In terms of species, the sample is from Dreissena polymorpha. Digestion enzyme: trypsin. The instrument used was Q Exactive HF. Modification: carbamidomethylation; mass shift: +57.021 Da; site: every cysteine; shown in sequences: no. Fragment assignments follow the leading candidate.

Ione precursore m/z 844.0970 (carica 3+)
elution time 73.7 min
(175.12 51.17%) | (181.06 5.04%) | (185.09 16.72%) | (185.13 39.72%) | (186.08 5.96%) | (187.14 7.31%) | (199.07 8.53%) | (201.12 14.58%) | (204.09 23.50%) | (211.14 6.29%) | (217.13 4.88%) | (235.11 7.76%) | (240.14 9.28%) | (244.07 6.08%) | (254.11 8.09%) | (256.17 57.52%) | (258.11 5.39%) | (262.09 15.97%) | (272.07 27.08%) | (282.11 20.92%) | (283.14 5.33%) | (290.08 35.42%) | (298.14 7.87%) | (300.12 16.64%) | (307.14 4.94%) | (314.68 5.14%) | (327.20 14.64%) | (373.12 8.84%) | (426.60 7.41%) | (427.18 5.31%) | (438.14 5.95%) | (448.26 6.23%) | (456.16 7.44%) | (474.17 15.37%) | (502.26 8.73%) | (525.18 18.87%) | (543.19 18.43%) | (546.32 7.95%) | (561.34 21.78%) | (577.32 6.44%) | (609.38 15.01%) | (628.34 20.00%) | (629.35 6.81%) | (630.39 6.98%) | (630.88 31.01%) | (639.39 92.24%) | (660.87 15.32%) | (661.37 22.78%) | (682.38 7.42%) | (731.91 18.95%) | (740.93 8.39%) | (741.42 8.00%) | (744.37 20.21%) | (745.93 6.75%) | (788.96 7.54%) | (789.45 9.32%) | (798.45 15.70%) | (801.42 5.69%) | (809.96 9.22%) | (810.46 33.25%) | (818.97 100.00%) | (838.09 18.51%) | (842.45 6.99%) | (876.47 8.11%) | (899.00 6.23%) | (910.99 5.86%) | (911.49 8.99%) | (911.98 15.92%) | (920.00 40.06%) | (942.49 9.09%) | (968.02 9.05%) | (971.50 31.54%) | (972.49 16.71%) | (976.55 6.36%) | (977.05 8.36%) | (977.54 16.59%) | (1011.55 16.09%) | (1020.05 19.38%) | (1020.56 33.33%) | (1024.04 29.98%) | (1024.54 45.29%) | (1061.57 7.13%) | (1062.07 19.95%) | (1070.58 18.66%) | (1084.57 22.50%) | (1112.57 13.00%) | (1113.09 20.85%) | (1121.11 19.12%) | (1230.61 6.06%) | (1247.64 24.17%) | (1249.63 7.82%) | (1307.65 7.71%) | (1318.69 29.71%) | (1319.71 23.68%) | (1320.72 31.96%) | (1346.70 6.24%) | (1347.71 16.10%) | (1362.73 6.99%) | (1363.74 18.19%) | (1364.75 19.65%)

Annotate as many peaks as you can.
175.12 is y_1, 798.45 is y_7, 448.26 is y_8^2, 639.39 is y_11^2, 818.97 is y_14^2, 876.47 is y_15^2, 920.00 is y_16^2, 976.55 is y_17^2, 1020.05 is y_18^2, 1070.58 is y_19^2, 1121.11 is y_20^2, 290.08 is b_2, 630.39 is y_11-H2O^2, 630.88 is y_11-NH3^2, 809.96 is y_14-H2O^2, 810.46 is y_14-NH3^2, 910.99 is y_16-H2O^2, 911.49 is y_16-NH3^2, 968.02 is y_17-NH3^2, 1011.55 is y_18-NH3^2, 1061.57 is y_19-H2O^2, 1062.07 is y_19-NH3^2, 1112.57 is y_20-NH3^2, 272.07 is b_2-H2O, 373.12 is b_3-H2O, 474.17 is b_4-H2O, 262.09 is a_2, 838.09 is prec-H2O^3, 911.98 is y_16-NH3^2 iso1, 977.05 is y_17^2 iso1, 1020.56 is y_18^2 iso1

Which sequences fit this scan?
ECTTSLSDFPDIRLPGALRPER 99%